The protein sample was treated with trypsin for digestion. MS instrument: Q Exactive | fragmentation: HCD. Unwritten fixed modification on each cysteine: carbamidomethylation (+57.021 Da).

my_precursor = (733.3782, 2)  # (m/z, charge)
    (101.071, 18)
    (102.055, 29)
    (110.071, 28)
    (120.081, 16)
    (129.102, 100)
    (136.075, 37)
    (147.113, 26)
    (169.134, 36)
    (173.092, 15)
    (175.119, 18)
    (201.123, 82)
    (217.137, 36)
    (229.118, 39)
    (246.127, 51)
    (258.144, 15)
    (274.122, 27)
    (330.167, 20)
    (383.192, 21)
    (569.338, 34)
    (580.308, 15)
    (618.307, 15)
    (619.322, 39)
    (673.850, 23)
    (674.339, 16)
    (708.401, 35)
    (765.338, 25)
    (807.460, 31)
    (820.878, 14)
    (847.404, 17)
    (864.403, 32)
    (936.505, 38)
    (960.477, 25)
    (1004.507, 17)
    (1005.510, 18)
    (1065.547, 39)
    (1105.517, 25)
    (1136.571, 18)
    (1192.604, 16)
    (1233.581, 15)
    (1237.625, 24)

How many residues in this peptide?
Its length is 12 residues.

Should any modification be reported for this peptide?
No, none to report.

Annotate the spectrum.
175.119 y1 +R; 580.308 y4 +EIY; 708.401 y5 +K; 807.460 y6 +V; 936.505 y7 +E; 1065.547 y8 +E; 1237.625 y10 +TA; 619.322 y10^2; 229.118 b2 +DI; 330.167 b3 +T; 383.192 b4-H2O; 201.123 a2; 102.055 imm E; 136.075 imm Y

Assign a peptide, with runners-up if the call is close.
- DITAEEVKEIYR | probable